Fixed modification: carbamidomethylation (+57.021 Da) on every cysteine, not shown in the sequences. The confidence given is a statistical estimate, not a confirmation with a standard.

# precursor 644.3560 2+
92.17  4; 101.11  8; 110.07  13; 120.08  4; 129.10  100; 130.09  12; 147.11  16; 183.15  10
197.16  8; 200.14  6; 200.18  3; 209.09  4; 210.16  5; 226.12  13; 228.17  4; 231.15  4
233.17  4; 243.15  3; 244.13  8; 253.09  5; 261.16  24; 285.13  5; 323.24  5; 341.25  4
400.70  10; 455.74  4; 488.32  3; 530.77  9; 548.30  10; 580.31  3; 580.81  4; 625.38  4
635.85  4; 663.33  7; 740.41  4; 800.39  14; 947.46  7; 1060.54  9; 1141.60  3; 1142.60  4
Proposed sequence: KVLFHDTSVNK [0.99]
PTMs: none
Mass error: -0.7 ppm
Share of listed intensity explained: 86%
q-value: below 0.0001
Protein match: Large ribosomal subunit protein bL31B (rpmE2, B6EHZ6)
Organism: Aliivibrio salmonicida
Measured neutral mass: 1286.697 Da
Stretches of unproven order: T7-V9
Assigned peaks: 147.11 = y1; 261.16 = y2; 548.30 = y5; 663.33 = y6; 800.39 = y7; 400.70 = y7²⁺; 947.46 = y8; 1060.54 = y9; 530.77 = y9²⁺; 580.31 = y10²⁺; 228.17 = b2; 341.25 = b3; 488.32 = b4; 625.38 = b5; 740.41 = b6; 1141.60 = b10; 129.10 = y1-H2O; 130.09 = y1-NH3; 243.15 = y2-H2O; 244.13 = y2-NH3; 210.16 = b2-H2O; 323.24 = b3-H2O; 455.74 = b8-H2O²⁺; 101.11 = a1; 200.18 = a2; 635.85 = prec-NH3²⁺; 253.09 = int(HD); 285.13 = int(FH); 110.07 = immonium H; 120.08 = immonium F; 580.81 = y10²⁺ iso1; 1142.60 = b10 iso1

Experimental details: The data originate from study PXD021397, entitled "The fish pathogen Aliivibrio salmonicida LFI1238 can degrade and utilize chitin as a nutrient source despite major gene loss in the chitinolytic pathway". Species: Aliivibrio salmonicida LFI1238. Digestion: trypsin. Data were collected with HCD fragmentation on Q Exactive.